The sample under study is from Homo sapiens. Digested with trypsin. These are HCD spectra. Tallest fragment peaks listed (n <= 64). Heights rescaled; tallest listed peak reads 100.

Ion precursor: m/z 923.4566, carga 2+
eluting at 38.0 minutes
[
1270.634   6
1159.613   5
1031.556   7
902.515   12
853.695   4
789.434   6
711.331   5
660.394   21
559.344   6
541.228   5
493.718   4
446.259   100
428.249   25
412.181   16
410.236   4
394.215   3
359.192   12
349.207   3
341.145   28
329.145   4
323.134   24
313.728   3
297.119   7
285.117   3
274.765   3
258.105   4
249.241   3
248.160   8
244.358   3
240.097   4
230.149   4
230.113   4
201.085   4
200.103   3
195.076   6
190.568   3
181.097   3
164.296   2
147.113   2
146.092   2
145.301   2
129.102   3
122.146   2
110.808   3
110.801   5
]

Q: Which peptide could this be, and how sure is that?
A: ETQAEQQELETLPTTK
Chance of being right: 98%
Next best: none found

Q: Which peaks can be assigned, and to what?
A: y1-18 at 129.10, y1 at 147.11, internal QA at 200.10, internal AE at 201.09, internal TQ at 230.11, y2-18 at 230.15, y2 at 248.16, internal QAE at 329.15, b3-18 at 341.15, y3 at 349.21, b4-18 at 412.18, y4-18 at 428.25, y4 at 446.26, b5-18 at 541.23, y5 at 559.34, y6 at 660.39, y7 at 789.43, y8 at 902.52, y9 at 1031.56, y10 at 1159.61